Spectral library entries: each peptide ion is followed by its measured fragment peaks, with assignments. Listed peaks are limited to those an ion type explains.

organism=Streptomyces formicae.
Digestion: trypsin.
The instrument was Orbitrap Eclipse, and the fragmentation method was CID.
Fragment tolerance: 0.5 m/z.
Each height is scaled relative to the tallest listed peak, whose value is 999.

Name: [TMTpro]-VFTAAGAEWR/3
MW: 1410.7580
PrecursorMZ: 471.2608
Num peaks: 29
175.10 14 y1
309.66 46 y5^2+
345.17 235 y6^2+
361.27 141 y2
362.19 607 b4^2+
380.67 96 y7^2+
388.71 56 b5-H2O^2+
397.75 935 b5^2+
404.25 31 b1
417.26 29 b6-H2O^2+
426.24 503 b6^2+
431.16 44 y8^2+
461.72 226 b7^2+
490.24 224 y3
491.21 50 y3 13C
526.27 94 b8^2+
551.31 55 b2
561.32 219 y4
562.28 49 y4 13C
618.31 999 y5
652.38 98 b3
653.37 21 b3 13C
689.35 217 y6
690.31 79 y6 13C
723.43 271 b4
724.42 68 b4 13C
760.32 23 y7
761.40 11 y7 13C
794.44 35 b5
Est. probability: 0.99